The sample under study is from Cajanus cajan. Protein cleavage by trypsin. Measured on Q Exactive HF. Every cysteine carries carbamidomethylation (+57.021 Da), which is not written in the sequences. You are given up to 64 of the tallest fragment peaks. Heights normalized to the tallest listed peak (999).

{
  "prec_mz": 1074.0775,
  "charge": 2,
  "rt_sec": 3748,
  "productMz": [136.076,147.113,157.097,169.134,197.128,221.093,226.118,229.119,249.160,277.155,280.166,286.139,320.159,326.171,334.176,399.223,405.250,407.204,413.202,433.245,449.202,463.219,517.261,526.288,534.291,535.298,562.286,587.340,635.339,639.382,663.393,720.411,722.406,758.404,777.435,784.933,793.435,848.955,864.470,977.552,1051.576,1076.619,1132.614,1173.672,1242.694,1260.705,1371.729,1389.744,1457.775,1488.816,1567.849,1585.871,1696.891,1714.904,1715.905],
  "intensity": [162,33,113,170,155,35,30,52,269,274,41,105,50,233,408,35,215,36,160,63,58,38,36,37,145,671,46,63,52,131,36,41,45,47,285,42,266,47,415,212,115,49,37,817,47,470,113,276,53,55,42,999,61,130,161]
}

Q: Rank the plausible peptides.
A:
1. LYGVEPVESPVLSGGKPGPHK, confident

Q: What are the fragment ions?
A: {"136.076": "Imm-Y", "147.113": "y1+", "157.097": "GV internal", "169.134": "PV-CO internal", "197.128": "PV internal", "221.093": "YG internal", "229.119": "VE internal", "249.160": "a2+", "277.155": "b2+", "286.139": "GVE internal", "320.159": "YGV internal", "326.171": "VEP internal", "334.176": "b3+", "405.250": "a4+", "413.202": "PVES internal", "433.245": "b4+", "449.202": "YGVE internal", "534.291": "a5+", "535.298": "y5+", "562.286": "b5+", "587.340": "y12++", "663.393": "y6+", "720.411": "y7+", "758.404": "b7+", "777.435": "y8+", "793.435": "y16++", "848.955": "y17-H2O++", "864.470": "y9+", "977.552": "y10+", "1076.619": "y11+", "1173.672": "y12+", "1242.694": "y13-H2O+", "1260.705": "y13+", "1371.729": "y14-H2O+", "1389.744": "y14+", "1488.816": "y15+", "1567.849": "y16-H2O+", "1585.871": "y16+", "1696.891": "y17-H2O+", "1714.904": "y17+", "1715.905": "y17+ isotope"}

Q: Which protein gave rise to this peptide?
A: Cysteine synthase (KK1_045877, A0A151QSJ5), residues 205 to 225.

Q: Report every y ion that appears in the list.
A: y1, y5, y6, y7, y8, y9, y10, y11, y12, y13, y14, y15, y16 and y17.

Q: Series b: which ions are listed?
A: b2, b3, b4, b5 and b7.

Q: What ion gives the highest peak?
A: m/z 1585.871 represents y16+, namely the last 16 residues (PVESPVLSGGKPGPHK), charge 1+.